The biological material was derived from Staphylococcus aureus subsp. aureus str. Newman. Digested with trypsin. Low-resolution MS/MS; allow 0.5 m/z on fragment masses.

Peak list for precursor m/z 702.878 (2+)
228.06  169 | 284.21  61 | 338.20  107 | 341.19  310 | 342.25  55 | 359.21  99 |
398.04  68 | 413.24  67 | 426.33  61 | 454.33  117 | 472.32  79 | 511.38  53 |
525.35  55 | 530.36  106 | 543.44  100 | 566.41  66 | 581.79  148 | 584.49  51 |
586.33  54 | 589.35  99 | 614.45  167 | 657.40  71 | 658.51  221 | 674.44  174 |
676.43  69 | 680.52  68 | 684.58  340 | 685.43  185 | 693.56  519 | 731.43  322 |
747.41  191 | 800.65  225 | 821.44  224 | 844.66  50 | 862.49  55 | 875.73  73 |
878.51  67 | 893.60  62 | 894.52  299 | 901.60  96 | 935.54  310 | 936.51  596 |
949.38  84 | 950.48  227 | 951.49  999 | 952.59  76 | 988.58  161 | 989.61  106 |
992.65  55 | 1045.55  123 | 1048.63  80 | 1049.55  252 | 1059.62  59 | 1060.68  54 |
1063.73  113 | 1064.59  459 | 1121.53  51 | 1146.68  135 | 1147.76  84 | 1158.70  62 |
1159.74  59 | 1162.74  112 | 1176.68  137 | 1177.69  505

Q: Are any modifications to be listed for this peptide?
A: Yes. Modification list: a heavy SILAC label on K11.

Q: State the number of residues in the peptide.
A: Peptide length = 11 residues.

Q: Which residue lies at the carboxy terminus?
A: It is lysine (K).

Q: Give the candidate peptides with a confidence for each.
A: ELLLDYQFVEK(+8) - 0.99

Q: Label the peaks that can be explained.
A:
284.21  y2
338.20  b3-18
525.35  y8(2+)
530.36  y4
566.41  b5-18
581.79  y9(2+)
584.49  b5
658.51  y5
693.56  p-18(2+)
747.41  b6
821.44  y6
936.51  y7
1049.55  y8
1121.53  b9
1162.74  y9

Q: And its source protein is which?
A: NADH-dependent flavin oxidoreductase (NWMN_0826, A0A0H3KBS1), residues 322 to 332.

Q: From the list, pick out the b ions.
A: b5, b6 and b9.